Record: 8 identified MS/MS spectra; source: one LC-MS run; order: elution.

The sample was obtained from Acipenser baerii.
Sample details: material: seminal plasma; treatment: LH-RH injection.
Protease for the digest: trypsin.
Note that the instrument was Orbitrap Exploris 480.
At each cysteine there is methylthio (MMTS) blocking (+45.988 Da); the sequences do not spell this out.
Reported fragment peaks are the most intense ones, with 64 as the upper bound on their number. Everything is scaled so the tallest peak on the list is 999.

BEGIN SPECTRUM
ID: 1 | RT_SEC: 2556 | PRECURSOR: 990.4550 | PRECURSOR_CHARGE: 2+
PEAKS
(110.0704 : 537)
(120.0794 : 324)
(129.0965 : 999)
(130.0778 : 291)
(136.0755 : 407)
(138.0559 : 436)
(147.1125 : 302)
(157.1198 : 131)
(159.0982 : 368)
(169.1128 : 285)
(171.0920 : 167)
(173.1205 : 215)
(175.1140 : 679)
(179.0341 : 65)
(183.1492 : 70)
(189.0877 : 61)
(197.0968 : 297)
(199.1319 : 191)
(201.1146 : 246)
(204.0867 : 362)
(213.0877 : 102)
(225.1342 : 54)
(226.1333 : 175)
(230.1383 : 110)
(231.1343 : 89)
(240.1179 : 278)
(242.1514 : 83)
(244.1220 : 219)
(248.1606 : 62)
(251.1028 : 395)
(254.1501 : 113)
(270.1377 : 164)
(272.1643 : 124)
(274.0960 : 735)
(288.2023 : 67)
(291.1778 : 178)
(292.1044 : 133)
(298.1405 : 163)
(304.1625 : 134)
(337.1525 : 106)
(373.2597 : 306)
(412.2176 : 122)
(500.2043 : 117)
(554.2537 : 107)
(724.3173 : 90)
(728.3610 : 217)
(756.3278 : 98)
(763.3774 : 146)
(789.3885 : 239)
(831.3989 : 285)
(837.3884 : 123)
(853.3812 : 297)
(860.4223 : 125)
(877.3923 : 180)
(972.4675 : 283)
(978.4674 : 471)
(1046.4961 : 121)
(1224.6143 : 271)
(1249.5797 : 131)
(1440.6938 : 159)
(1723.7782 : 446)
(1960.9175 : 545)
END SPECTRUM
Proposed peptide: QQPAESDFVFGQNVEER
Confidence: good
Monoisotopic mass: 1978.9021 Da
Share of listed intensity explained: 17%
Residues the ladder does not order: P3-E5, S6-D7, F8-V9, G11-E15, E16-R17
Annotation: y2 at 304.1625; y7 at 831.3989; y8 at 978.4674; y10 at 1224.6143; y15 at 1723.7782; b5 at 554.2537; b7 at 756.3278; y15-H2O^2+ at 853.3812; b3-NH3 at 337.1525; imm. F at 120.0794

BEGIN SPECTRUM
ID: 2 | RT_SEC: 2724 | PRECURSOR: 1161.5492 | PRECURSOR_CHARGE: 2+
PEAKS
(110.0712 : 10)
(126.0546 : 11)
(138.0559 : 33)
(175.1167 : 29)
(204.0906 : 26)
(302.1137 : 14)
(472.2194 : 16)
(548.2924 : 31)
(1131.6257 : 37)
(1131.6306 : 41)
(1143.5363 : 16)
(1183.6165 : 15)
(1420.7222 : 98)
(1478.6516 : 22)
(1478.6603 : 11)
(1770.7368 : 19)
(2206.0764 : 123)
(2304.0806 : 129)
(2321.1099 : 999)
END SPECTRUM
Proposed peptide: DWVAVESDSSDALKRDELMR
Confidence: good
Monoisotopic mass: 2321.0958 Da
Share of listed intensity explained: 12%
Residues the ladder does not order: D1-W2, V3-A4, V5-D8, S9-D11, A12-M19
Annotation: y1 at 175.1167; y9 at 1131.6306; y12 at 1420.7222; b2 at 302.1137; b4 at 472.2194

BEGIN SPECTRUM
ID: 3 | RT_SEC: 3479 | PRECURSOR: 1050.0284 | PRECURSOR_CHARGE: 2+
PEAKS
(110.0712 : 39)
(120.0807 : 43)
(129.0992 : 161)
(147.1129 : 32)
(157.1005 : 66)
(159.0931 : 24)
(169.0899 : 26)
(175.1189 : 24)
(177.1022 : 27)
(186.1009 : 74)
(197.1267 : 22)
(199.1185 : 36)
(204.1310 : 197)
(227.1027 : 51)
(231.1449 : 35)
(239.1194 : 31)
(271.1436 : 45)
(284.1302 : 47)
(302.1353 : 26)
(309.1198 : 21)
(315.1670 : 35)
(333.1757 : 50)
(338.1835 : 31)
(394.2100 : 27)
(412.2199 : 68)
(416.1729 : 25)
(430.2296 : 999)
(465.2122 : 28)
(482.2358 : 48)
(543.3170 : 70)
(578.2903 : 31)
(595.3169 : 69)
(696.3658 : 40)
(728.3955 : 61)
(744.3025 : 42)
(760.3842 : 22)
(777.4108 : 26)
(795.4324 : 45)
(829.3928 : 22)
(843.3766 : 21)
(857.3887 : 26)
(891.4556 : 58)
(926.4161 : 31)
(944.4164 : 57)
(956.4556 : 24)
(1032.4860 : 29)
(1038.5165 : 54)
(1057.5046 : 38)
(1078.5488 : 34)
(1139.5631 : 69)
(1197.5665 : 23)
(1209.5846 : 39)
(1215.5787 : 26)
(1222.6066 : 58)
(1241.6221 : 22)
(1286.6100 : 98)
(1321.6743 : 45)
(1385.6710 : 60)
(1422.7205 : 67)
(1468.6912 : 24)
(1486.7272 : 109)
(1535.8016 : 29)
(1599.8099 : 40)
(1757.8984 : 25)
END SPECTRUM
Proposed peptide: GVGQGTLTVM[Oxidation]TFYNAIPEGK
Confidence: firm
Monoisotopic mass: 2098.0405 Da
Share of listed intensity explained: 66%
Residues the ladder does not order: G1-Q4, G5-T6, N14-A15
Annotation: y1 at 147.1129; y2 at 204.1310; y3 at 333.1757; y4 at 430.2296; y5 at 543.3170; y7 at 728.3955; y8 at 891.4556; y9 at 1038.5165; y10 at 1139.5631; y11 at 1286.6100; y12 at 1385.6710; y13 at 1486.7272; y14 at 1599.8099; y16 at 1757.8984; y3-H2O at 315.1670; y4-H2O at 412.2199; y11-CH4SO at 1222.6066; y12-CH4SO at 1321.6743; y13-CH4SO at 1422.7205; y14-CH4SO at 1535.8016; b6-H2O at 482.2358; b7-H2O at 595.3169; b8-H2O at 696.3658; b9-H2O at 795.4324; b14-NH3 at 1468.6912; int(PE) at 227.1027; imm. F at 120.0807

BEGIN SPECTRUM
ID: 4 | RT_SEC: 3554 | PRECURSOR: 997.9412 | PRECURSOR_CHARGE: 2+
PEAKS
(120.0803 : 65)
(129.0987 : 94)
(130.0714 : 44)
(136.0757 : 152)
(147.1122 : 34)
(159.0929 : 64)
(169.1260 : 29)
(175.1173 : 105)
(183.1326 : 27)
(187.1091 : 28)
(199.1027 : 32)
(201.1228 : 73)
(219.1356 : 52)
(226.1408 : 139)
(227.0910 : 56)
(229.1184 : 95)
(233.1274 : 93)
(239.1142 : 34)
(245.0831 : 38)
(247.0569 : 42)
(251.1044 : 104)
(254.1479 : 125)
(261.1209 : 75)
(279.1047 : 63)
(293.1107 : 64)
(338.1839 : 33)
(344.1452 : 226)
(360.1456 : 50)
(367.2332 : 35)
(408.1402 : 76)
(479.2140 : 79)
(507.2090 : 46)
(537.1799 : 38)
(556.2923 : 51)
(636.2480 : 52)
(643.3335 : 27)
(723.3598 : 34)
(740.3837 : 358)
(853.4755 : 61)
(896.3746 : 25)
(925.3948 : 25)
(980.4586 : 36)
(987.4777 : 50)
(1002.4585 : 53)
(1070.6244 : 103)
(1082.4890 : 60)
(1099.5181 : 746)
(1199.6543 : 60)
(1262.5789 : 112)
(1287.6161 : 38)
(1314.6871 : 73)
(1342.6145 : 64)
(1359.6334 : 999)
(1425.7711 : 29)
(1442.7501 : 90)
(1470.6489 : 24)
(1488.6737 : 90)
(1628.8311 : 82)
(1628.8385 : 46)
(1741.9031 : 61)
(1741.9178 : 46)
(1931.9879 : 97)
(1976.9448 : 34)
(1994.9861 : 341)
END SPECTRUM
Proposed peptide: VEDYEPYPCLPSPFHR
Confidence: firm
Monoisotopic mass: 1993.8703 Da
Share of listed intensity explained: 63%
Residues the ladder does not order: V1-E2, P13-H15
Annotation: y1 at 175.1173; y4 at 556.2923; y5 at 643.3335; y6 at 740.3837; y7 at 853.4755; y8 at 1002.4585; y9 at 1099.5181; y10 at 1262.5789; y11 at 1359.6334; y12 at 1488.6737; b2 at 229.1184; b3 at 344.1452; b4 at 507.2090; b5 at 636.2480; b7 at 896.3746; y6-NH3 at 723.3598; y9-NH3 at 1082.4890; y11-NH3 at 1342.6145; a2 at 201.1228; a4 at 479.2140; int(PY-CO) at 233.1274; int(PC) at 247.0569; int(PY) at 261.1209; int(YE) at 293.1107; int(EDY) at 408.1402; int(EDYE) at 537.1799; imm. F at 120.0803; imm. Y at 136.0757

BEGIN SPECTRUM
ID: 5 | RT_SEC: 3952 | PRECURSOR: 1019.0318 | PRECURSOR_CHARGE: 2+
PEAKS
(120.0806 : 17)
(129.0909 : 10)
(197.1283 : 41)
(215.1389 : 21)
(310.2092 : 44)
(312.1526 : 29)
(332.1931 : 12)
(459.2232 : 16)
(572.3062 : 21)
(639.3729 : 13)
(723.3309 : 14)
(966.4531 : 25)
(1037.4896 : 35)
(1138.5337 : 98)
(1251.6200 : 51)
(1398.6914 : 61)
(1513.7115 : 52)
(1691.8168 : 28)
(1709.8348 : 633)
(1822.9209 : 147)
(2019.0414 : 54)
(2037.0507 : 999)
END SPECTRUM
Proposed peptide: ITLPVDFITADKFDENAK
Confidence: firm
Monoisotopic mass: 2036.0466 Da
Share of listed intensity explained: 97%
Residues the ladder does not order: I1-T2, P4-V5, D11-K12, F13-E15, N16-K18
Annotation: y3 at 332.1931; y6 at 723.3309; y8 at 966.4531; y9 at 1037.4896; y10 at 1138.5337; y11 at 1251.6200; y12 at 1398.6914; y13 at 1513.7115; y15 at 1709.8348; y16 at 1822.9209; b2 at 215.1389; b6 at 639.3729; y15-H2O at 1691.8168; b2-H2O at 197.1283; b3-H2O at 310.2092; precursor at 2037.0507; int(PVD) at 312.1526; int(PVDF) at 459.2232; int(PVDFI) at 572.3062; imm. F at 120.0806

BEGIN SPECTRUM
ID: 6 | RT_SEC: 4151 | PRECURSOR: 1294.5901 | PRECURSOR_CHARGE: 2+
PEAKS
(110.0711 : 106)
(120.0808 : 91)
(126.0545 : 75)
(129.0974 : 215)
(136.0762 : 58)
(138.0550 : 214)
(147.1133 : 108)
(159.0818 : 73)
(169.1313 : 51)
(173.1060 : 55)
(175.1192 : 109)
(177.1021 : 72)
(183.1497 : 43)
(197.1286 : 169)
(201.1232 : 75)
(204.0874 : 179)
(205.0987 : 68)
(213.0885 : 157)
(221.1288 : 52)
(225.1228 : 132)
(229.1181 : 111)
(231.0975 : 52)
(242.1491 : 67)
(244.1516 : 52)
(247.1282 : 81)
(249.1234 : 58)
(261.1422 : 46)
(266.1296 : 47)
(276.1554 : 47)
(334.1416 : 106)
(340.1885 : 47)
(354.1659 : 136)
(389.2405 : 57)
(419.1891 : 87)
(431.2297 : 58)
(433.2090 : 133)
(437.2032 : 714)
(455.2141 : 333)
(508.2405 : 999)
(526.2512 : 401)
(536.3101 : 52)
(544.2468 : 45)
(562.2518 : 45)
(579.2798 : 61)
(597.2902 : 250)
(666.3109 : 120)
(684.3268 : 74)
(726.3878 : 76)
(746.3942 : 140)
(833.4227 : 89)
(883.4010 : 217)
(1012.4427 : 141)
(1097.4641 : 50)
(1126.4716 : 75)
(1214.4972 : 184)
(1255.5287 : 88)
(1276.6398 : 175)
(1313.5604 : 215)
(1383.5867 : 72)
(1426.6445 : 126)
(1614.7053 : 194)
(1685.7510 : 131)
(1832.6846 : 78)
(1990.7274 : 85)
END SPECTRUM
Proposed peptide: TFADEPLEAGMIVSDEPGFYEDR
Confidence: good
Monoisotopic mass: 2587.1424 Da
Share of listed intensity explained: 27%
Residues the ladder does not order: T1-F2, A3-E8, G10-M11, S14-D15, P17-Y20, E21-D22
Annotation: y1 at 175.1192; y3 at 419.1891; y7 at 883.4010; y8 at 1012.4427; y10 at 1214.4972; y11 at 1313.5604; y12 at 1426.6445; y14 at 1614.7053; y15 at 1685.7510; b2 at 249.1234; y20-NH3^2+ at 1126.4716; a2 at 221.1288; int(FAD) at 334.1416; int(EPL) at 340.1885; int(MIVS) at 431.2297; int(DEPL) at 455.2141; imm. F at 120.0808; imm. Y at 136.0762

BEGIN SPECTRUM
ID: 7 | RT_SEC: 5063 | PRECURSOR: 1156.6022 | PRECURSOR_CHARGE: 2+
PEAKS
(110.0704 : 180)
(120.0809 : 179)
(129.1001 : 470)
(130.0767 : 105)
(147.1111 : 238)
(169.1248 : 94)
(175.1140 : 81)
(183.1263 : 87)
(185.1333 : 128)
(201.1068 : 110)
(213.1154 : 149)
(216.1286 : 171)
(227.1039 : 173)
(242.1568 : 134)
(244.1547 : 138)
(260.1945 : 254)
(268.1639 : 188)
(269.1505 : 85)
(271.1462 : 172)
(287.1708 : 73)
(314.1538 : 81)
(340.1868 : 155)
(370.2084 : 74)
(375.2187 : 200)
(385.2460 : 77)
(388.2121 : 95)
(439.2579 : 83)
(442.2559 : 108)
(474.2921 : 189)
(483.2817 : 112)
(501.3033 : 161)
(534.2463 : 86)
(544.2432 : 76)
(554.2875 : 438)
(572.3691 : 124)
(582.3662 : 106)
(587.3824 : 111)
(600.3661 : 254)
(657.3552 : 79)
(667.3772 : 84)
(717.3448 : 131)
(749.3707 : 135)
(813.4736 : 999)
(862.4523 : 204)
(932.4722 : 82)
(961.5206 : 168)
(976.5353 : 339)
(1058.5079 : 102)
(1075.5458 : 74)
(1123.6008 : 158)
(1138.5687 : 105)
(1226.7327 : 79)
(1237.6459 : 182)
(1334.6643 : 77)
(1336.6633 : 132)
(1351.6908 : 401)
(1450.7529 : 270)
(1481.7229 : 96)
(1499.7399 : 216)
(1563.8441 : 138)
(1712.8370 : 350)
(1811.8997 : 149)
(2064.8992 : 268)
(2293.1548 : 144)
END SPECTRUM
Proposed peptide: SKATLVCLVNNFYPEIVDIK
Confidence: firm
Monoisotopic mass: 2311.1956 Da
Share of listed intensity explained: 59%
Residues the ladder does not order: S1-A3, P14-E15
Annotation: y1 at 147.1111; y2 at 260.1945; y3 at 375.2187; y4 at 474.2921; y5 at 587.3824; y7 at 813.4736; y8 at 976.5353; y9 at 1123.6008; y10 at 1237.6459; y11 at 1351.6908; y12 at 1450.7529; y13 at 1563.8441; y14 at 1712.8370; y15 at 1811.8997; b3 at 287.1708; b4 at 388.2121; b5 at 501.3033; b6 at 600.3661; b7 at 749.3707; b8 at 862.4523; b9 at 961.5206; b12 at 1336.6633; b13 at 1499.7399; y11-NH3 at 1334.6643; b4-H2O at 370.2084; b6-H2O at 582.3662; b13-H2O at 1481.7229; int(PE) at 227.1039; int(PEI) at 340.1868; int(ATLV) at 385.2460; int(PEIV) at 439.2579; imm. F at 120.0809

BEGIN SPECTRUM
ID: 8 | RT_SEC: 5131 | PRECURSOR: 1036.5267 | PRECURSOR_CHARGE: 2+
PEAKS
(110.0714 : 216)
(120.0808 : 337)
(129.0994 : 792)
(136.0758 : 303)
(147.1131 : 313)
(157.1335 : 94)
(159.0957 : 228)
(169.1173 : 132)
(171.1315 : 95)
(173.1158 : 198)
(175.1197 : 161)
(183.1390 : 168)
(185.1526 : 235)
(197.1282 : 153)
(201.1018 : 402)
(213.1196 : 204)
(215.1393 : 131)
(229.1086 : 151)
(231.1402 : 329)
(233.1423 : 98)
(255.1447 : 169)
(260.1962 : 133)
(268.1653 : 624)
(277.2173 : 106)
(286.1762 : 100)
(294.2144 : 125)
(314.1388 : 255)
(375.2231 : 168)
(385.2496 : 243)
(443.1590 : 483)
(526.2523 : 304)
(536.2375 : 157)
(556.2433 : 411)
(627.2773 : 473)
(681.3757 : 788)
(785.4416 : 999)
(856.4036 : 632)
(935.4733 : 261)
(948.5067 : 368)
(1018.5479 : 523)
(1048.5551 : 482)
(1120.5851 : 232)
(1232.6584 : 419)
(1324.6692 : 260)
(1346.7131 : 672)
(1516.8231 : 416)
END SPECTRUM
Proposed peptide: [Gln->pyro-Glu]-QMAEIAVNAILTVADMDRK
Confidence: good
Monoisotopic mass: 2071.0442 Da
Share of listed intensity explained: 29%
Residues the ladder does not order: Q1-E4, A9-I10, T12-R18
Annotation: y1 at 147.1131; y8 at 935.4733; y9 at 1048.5551; y11 at 1232.6584; y12 at 1346.7131; y14 at 1516.8231; b4 at 443.1590; b5 at 556.2433; b6 at 627.2773; b11-NH3 at 1120.5851